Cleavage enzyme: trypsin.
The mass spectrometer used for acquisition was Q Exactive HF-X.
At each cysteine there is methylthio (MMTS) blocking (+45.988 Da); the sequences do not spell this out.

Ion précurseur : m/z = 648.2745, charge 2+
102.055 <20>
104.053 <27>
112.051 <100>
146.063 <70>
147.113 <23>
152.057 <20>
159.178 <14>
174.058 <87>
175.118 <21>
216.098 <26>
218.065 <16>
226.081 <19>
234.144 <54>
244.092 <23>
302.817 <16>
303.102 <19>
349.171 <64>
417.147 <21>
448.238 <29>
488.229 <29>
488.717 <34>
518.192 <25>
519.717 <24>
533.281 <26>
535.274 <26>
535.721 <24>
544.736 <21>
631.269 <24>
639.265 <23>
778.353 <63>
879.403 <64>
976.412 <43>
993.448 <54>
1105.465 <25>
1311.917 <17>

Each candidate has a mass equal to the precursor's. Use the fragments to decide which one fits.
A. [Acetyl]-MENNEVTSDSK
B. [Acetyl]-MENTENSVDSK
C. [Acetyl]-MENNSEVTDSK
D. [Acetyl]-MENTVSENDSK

Answer: B
Matches (b and y ions) = 8 for A, 12 for B, 8 for C and 10 for D.

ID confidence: 0.99
Ions assigned: 147.113 (y1) | 234.144 (y2) | 349.171 (y3) | 448.238 (y4) | 535.274 (y5) | 778.353 (y7) | 879.403 (y8) | 993.448 (y9) | 174.058 (b1) | 303.102 (b2) | 417.147 (b3) | 518.192 (b4) | 976.412 (y9-NH3) | 488.229 (y9-H2O++) | 488.717 (y9-NH3++) | 1105.465 (y10-NH3) | 146.063 (a1) | 639.265 (prec-H2O++) | 216.098 (int(NT)) | 226.081 (int(EN-H2O)) | 244.092 (int(EN)) | 102.055 (imm(E)) | 104.053 (imm(M))